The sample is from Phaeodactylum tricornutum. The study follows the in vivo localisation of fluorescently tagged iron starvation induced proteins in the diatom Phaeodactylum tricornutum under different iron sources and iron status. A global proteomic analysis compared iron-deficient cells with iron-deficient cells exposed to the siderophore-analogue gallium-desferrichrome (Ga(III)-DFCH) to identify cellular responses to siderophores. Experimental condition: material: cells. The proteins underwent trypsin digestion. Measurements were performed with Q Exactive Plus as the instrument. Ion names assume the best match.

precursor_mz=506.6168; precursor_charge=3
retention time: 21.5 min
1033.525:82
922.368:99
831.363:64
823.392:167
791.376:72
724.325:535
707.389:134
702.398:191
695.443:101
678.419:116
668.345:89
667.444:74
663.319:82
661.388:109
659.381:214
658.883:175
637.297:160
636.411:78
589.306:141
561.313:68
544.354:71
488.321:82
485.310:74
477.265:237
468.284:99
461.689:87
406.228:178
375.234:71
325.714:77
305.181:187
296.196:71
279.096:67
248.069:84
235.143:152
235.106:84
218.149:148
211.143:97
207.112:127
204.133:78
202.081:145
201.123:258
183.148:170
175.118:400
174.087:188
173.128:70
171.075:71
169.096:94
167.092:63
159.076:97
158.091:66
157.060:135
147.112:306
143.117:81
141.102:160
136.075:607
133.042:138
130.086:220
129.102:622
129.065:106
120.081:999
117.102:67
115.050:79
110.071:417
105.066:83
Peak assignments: y1 at 147.11 | y2 at 218.15 | y3 at 305.18 | y4 at 406.23 | y5 at 477.27 | y6 at 637.30 | y7 at 724.33 | y8 at 823.39 | y10 at 1033.53 | y12^2 at 658.88 | y13^2 at 702.40 | b2 at 202.08 | b4 at 485.31 | b6 at 695.44 | y1-18 at 129.10 | y1-17 at 130.09 | y2-17 at 201.12 | b4-17 at 468.28 | b6-17 at 678.42 | a2 at 174.09 | a6 at 667.44 | immonium C(cam) at 133.04 | y12^2 isotope at 659.38
Call: NSIK(+42.05)PIVSC(+57.02)ATSAK
Confidence: 90%
Could also be: n/a
Mods: trimethylation on K4 and carbamidomethylation on C9 | Calculated monoisotopic mass: 1516.8283 Da | Bonds covered: 11 of 13 | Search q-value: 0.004 | Protein: Complex I-75kD (nad11-a, F1DGQ2) | Taxon: Phaeodactylum tricornutum | Precursor neutral mass: 1516.829 Da | Order not fixed by the main ion series: I3-K4, P5-I6